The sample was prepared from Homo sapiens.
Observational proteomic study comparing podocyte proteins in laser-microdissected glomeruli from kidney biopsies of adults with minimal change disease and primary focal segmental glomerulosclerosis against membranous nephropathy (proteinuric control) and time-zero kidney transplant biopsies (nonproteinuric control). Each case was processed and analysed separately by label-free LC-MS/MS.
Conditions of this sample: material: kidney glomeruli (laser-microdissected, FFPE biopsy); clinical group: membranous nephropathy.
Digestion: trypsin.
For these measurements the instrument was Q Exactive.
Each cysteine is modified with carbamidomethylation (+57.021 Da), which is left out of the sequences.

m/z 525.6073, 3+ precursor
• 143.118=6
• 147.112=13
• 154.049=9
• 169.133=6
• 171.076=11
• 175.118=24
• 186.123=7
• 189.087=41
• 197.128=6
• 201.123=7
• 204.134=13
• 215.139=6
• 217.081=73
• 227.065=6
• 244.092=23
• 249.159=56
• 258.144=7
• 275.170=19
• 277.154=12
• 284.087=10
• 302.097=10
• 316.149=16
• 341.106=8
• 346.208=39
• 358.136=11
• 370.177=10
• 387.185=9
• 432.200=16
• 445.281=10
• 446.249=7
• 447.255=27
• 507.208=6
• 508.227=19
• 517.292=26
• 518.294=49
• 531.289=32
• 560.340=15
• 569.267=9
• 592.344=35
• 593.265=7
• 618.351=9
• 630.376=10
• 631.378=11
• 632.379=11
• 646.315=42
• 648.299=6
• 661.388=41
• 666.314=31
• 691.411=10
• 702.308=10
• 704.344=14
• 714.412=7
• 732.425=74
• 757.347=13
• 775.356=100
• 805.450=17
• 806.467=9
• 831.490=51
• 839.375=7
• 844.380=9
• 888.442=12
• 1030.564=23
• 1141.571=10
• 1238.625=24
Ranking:
1) AAPPPPGYHQN(+0.98)GVIR (35%)
2) another sequence or form (65%)
Precursor neutral mass: 1573.800 Da
Peak labels: 175.118 y1, 1141.571 y10, 1238.625 y11, 531.289 b6, 888.442 b9